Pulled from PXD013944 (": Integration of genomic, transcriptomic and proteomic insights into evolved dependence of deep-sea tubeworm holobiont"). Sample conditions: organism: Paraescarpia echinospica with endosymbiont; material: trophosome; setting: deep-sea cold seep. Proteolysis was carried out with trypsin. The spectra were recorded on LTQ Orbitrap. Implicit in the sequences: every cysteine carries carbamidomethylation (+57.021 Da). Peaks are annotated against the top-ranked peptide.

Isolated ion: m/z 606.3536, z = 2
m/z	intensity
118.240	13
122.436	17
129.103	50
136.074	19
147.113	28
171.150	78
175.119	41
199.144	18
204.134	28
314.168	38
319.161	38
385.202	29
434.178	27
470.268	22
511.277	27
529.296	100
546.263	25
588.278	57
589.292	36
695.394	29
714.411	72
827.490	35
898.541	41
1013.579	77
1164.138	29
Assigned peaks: 129.103 y1-H2O | 147.113 y1 | 171.150 a2 | 199.144 b2 | 204.134 y2 | 314.168 b3 | 319.161 y3 | 385.202 b4 | 529.296 y5 | 714.411 y7 | 827.490 y8 | 898.541 y9 | 1013.579 y10
Potential peptides: {"VVDALGKPIDGK": "high, 99%"}
Modified residues: none; Chemical formula: C54H94N14O17; Precursor error: +0.4 ppm; Matched intensity: 65%; Backbone bonds with an ion: 8 of 11; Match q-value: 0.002; Neutral mass: 1210.693 Da